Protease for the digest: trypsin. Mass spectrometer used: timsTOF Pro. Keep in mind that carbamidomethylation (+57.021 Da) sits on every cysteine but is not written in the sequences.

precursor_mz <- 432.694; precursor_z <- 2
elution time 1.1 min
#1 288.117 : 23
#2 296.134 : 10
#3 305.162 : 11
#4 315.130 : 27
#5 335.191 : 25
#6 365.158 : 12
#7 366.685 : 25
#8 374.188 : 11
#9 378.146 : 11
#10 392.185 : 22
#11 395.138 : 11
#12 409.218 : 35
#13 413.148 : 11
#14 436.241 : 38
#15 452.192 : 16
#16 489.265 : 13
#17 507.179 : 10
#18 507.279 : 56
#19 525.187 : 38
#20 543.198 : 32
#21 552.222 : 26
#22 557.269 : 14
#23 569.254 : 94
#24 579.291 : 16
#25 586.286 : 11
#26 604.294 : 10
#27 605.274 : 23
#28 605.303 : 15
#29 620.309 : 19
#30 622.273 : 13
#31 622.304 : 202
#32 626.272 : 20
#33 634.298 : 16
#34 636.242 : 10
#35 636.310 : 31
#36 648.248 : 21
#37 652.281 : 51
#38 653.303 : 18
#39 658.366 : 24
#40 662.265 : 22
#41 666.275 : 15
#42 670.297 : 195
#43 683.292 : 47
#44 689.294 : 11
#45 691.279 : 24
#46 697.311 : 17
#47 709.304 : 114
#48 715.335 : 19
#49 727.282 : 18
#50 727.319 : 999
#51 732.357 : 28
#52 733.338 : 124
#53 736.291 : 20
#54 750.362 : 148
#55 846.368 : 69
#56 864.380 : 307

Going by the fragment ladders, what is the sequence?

The precursor at m/z 432.694, charge 2+, has a neutral mass of 863.373 Da.

y series, read from the C-terminus, starting from water plus a proton (19.018):
y? 409.218: +390.200 = an unassigned stretch
y? 569.254: +160.036 = C(+57.02)
y? 670.297: +101.043 = T
y? 727.319: +57.022 = G
Intact peptide (MH+) less the final y ion: 137.06 = H

b series, reading in from the N-terminus, initial value a proton (1.007):
b? 296.134: +295.127 = an unassigned stretch
b? 543.198: +247.064 = a gap (could be C(+57.02) + S, in either order)
Step from the last b ion to MH+ less water: 303.17 = a gap (could be F + R, in either order)

Joining the ladders at b 543.198 and y 409.218: 87.03 = S

Combined: HGTCS[303.17]. These steps give only the mass of each gap.

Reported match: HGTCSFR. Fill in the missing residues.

Gap 303.17 -> FR (303.170)
Peptide mass: 863.371 Da (calculated).

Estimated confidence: 99%
Annotated peaks: 296.134 = b3; 305.162 = y2-NH3; 395.138 = internal-CSF; 409.218 = y3; 525.187 = b5-H2O; 543.198 = b5; 552.222 = y4-NH3; 569.254 = y4; 652.281 = y5-H2O; 670.297 = y5; 709.304 = y6-H2O; 727.319 = y6; 864.380 = prec